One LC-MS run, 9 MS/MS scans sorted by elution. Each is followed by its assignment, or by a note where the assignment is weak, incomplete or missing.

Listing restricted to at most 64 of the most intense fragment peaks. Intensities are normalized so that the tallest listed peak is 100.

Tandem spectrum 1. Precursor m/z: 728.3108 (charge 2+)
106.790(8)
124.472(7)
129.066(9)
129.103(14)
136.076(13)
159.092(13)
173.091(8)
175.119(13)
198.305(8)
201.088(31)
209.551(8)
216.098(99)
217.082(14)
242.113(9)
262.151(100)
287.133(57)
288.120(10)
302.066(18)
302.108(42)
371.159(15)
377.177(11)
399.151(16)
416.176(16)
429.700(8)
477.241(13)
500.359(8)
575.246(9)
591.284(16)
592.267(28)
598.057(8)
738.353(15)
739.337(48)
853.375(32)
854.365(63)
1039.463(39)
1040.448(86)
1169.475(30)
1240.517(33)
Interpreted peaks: 175.12 is y1 +R, 262.15 is y2 +S, 377.18 is y3 +N(+0.98), 592.27 is y5 +NT, 739.34 is y6 +F, 854.37 is y7 +D, 1040.45 is y8 +W, 1169.48 is y9 +E, 1240.52 is y10 +A, 216.10 is b2 +TN, 287.13 is b3 +A, 416.18 is b4 +E, 575.25 is y5-NH3, 399.15 is b4-NH3, 173.09 is int AE-CO, 201.09 is int AE, 217.08 is int TN(+0.98), 159.09 is Imm-W
Top candidate: TNAEWDFNTN(+0.98)SR
Assignment confidence: 80%
Not ruled out: TNAEWDFN(+0.98)TNSR, probability 15%
The site of the modification is ambiguous.

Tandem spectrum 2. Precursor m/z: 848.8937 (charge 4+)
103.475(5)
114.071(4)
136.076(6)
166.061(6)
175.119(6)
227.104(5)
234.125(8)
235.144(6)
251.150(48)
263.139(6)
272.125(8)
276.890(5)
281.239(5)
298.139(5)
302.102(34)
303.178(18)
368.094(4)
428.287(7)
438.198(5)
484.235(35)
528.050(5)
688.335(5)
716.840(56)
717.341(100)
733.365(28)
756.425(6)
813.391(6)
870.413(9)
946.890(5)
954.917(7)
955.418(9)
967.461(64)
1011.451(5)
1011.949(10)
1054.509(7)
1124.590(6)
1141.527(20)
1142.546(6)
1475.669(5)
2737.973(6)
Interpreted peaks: 175.12 is y1 +R, 813.39 is y6, 870.41 is y7 +G, 967.46 is y8 +P, 484.24 is y8++, 1054.51 is y9 +S, 1141.53 is y10 +S, 251.15 is b2 +IH, 954.92 is b18++, 1011.45 is b19++ +L, 272.13 is int SSP, 955.42 is b18++ M+1, 1011.95 is b19++ M+1
Top candidate: IHPEDAKPTSENENSSN(+0.98)GLVESSPGTENFFR isolated at M+2
Assignment confidence: 55%
Not ruled out: IHPEDAKPTSENEN(+0.98)SSNGLVESSPGTENFFR isolated at M+2, probability 15%; IHPEDAKPTSEN(+0.98)ENSSNGLVESSPGTENFFR isolated at M+2, probability 15%

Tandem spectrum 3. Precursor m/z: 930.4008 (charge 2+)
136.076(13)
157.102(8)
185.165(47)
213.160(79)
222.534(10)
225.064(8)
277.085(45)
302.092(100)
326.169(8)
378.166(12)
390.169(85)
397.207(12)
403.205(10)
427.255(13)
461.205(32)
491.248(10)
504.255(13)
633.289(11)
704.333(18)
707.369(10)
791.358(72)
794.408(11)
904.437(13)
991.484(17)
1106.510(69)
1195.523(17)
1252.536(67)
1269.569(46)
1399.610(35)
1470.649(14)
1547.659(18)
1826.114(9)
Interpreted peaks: 707.37 is y6, 794.41 is y7 +S, 1195.52 is y11, 1252.54 is y12 +G, 1399.61 is y13 +F, 1470.65 is y14 +A, 277.09 is b2 +M(+15.99)E, 390.17 is b3 +L, 461.21 is b4 +A, 326.17 is b3-CH4SO, 397.21 is b4-CH4SO
Top candidate: M(+15.99)ELAFGGNDDSGFNIEK
Assignment confidence: 90%
Not ruled out: none

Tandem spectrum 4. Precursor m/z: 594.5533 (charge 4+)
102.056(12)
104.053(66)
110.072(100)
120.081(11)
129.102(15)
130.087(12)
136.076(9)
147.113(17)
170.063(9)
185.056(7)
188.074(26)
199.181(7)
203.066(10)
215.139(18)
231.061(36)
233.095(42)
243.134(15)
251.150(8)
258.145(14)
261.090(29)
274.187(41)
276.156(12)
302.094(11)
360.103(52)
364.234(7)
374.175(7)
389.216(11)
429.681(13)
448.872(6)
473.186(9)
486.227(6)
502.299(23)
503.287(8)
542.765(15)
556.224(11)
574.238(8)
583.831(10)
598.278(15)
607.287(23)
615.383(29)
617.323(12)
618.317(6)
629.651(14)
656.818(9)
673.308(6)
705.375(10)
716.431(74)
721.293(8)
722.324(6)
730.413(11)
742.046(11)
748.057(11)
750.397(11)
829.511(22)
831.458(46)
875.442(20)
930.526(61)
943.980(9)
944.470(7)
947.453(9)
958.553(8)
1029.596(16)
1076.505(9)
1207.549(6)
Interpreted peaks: 147.11 is y1 +K, 276.16 is y2 +E, 503.29 is y4 +NL, 617.32 is y5 +N, 730.41 is y6 +L, 831.46 is y7 +T, 930.53 is y8 +V, 1029.60 is y9 +V, 583.83 is y10++ +H, 750.40 is y13++ +GFE, 875.44 is y15++ +SY, 943.98 is y16++ +H, 629.65 is y16+++, 748.06 is y19+++ +ELL, 261.09 is b2 +ME, 374.18 is b3 +L, 1207.55 is b10, 448.87 is b11+++ +H, 129.10 is y1-H2O, 130.09 is y1-NH3, 258.15 is y2-H2O, 233.10 is a2, 215.14 is int TL, 243.13 is int EL, 251.15 is int LH, 364.23 is int LLH, 102.06 is Imm-E, 104.05 is Imm-M, 110.07 is Imm-H, 120.08 is Imm-F, 136.08 is Imm-Y
Top candidate: MELLHSYGFEHVVTLNNLEK isolated at M+2
Assignment confidence: 99%
Not ruled out: none

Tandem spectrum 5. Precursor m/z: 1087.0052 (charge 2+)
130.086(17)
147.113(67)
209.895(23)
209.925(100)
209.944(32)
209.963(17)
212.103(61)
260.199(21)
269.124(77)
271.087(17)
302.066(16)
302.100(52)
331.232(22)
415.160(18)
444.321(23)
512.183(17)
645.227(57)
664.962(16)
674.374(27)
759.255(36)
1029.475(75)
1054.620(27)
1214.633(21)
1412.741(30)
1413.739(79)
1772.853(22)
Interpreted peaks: 147.11 is y1 +K, 260.20 is y2 +I, 331.23 is y3 +A, 444.32 is y4 +I, 674.37 is y6 +DD, 1054.62 is y10, 1214.63 is y11 +C(+57.02), 1412.74 is y13 +PT, 212.10 is b2 +NP, 269.12 is b3 +G, 759.26 is b7, 130.09 is y1-NH3, 512.18 is b5-NH3, 1413.74 is y13 M+1
Top candidate: NPGMEDDPTC(+57.02)GPIIDDIAIK isolated at M+2
Assignment confidence: 99%
Not ruled out: none

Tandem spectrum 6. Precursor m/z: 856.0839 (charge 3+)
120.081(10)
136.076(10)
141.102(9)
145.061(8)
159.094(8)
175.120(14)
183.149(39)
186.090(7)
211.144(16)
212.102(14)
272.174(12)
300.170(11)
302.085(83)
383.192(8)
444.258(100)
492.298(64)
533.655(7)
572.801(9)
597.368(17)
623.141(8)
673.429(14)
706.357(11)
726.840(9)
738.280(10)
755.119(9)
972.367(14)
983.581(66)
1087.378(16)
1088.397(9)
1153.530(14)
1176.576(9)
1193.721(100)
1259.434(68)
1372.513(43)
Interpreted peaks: 673.43 is y7, 983.58 is y10 +PNV, 492.30 is y10++, 1193.72 is y12 +PL, 597.37 is y12++, 972.37 is b8, 1087.38 is b9 +D, 1259.43 is b11 +N(+0.98)G, 1372.51 is b12 +I, 183.15 is int IP-CO, 211.14 is int IP, 212.10 is int PN, 383.19 is int N(+0.98)GIP
Top candidate: HMIEDDC(+57.02)ADN(+0.98)GIPLPNVTGAILAK isolated at M+1
Assignment confidence: 90%
Not ruled out: none

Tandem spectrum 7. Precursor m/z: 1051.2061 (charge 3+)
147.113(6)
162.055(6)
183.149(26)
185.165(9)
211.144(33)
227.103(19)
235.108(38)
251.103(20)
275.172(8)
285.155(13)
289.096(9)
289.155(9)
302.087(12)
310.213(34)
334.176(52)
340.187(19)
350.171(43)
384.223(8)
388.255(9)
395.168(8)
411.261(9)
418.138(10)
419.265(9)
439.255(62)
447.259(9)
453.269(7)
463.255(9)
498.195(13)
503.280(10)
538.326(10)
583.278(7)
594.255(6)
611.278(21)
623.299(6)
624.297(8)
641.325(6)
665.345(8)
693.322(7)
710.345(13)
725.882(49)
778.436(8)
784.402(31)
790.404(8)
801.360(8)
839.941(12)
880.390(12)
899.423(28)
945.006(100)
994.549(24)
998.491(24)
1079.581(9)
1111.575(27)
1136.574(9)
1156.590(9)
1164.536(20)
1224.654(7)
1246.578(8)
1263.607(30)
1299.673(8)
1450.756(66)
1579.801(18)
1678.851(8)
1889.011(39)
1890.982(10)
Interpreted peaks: 147.11 is y1 +K, 1450.76 is b13, 725.88 is b13++, 1579.80 is b14 +E, 790.40 is b14++, 839.94 is b15++ +V
Top candidate: KATVQKYGNLSEMEVPVDEGHFLSMLVK isolated at M+2
Assignment confidence: 25%
Not ruled out: none

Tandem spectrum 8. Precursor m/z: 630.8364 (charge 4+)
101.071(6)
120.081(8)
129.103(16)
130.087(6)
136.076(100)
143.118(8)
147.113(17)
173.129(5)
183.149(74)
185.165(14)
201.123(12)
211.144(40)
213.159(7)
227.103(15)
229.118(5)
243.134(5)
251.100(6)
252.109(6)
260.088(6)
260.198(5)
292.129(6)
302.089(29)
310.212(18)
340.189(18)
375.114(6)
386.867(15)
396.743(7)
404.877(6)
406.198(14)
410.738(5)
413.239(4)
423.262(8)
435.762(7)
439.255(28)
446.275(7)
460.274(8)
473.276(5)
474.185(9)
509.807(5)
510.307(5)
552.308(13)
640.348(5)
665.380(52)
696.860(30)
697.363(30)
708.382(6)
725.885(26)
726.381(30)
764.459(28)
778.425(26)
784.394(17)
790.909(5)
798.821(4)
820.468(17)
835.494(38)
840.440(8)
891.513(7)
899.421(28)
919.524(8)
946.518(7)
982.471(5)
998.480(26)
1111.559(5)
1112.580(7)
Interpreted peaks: 147.11 is y1 +K, 260.20 is y2 +L, 423.26 is y3 +Y, 552.31 is y4 +E, 665.38 is y5 +L, 764.46 is y6 +V, 835.49 is y7 +A, 252.11 is b2 +NH, 820.47 is b7, 410.74 is b7++, 460.27 is b8++ +V, 509.81 is b9++ +V, 696.86 is b13++, 129.10 is y1-H2O, 130.09 is y1-NH3, 946.52 is y8-NH3, 473.28 is y8-H2O++, 260.09 is int DSG, 375.11 is int DSGD, 406.20 is int LEY, 413.24 is int AVLE, 101.07 is Imm-Q, 136.08 is Imm-Y, 510.31 is b9++ M+1, 697.36 is b13++ M+1
Top candidate: NHKDVLIVVDSGDYQAVLEYLK isolated at M+2
Assignment confidence: 99%
Not ruled out: none

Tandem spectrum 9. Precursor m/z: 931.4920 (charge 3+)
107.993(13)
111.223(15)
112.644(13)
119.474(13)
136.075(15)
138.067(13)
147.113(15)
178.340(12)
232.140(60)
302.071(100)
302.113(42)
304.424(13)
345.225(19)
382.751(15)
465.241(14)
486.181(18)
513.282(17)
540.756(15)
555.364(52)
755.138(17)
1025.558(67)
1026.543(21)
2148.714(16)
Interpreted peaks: 232.14 is y2 +GR, 345.23 is y3 +I, 555.36 is y5 +PI, 1025.56 is y9, 513.28 is y9++
Top candidate: LLATLQHVLC(+57.02)TSLDNSPQMNPIIGR isolated at M+1
Assignment confidence: 60%
Not ruled out: none

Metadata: The sample is from Arabidopsis thaliana. The sample: strain: Columbia-0; genotype: wild type. The peptides result from digestion with trypsin. MS2 spectra: HCD, acquired on Q Exactive HF.